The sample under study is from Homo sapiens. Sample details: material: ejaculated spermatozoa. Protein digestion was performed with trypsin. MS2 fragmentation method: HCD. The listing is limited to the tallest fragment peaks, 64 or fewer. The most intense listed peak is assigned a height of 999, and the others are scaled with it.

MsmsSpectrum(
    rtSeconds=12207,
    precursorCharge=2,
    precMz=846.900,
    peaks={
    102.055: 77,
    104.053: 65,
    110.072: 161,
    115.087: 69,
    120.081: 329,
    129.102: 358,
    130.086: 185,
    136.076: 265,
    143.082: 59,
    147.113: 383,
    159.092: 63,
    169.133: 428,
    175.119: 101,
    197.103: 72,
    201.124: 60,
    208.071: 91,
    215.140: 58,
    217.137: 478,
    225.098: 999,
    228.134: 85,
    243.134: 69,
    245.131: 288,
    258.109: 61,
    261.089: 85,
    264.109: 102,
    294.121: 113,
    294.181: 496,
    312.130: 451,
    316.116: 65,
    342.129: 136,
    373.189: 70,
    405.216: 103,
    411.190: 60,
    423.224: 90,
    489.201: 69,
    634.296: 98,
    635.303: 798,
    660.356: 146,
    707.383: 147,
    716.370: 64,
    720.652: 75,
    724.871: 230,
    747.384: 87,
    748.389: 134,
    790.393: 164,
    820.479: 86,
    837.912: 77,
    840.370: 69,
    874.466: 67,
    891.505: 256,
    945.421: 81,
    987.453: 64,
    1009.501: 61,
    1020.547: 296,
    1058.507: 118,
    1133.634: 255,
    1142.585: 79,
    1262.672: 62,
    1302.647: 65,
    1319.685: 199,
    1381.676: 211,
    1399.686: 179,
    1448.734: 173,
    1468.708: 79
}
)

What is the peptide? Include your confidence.
SHSPFQNFIPDEFK (99%)

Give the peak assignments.
Imm-E at 102.055; Imm-H at 110.072; Imm-F at 120.081; y1-H2O at 129.102; y1-NH3 at 130.086; y1 at 147.113; a2 at 197.103; b2 at 225.098; b3-H2O at 294.121; y2 at 294.181; b3 at 312.130; int PDE at 342.129; int PFQ at 373.189; y3-H2O at 405.216; y3 at 423.224; int PDEF at 489.201; int PFQNF at 634.296; y5 at 635.303; int PFQNFI at 747.384; y6 at 748.389; b8 at 945.421; y8 at 1009.501; b9 at 1058.507; y11 at 1381.676; y12 at 1468.708
Likely co-fragmented peptide: LMEGELEALRQEFK (2+), giving b2 at 245.131; y5 at 707.383; y7 at 891.505; y8 at 1020.547; y9 at 1133.634; b10 at 1142.585; y10 at 1262.672; b12 at 1399.686; y12 at 1448.734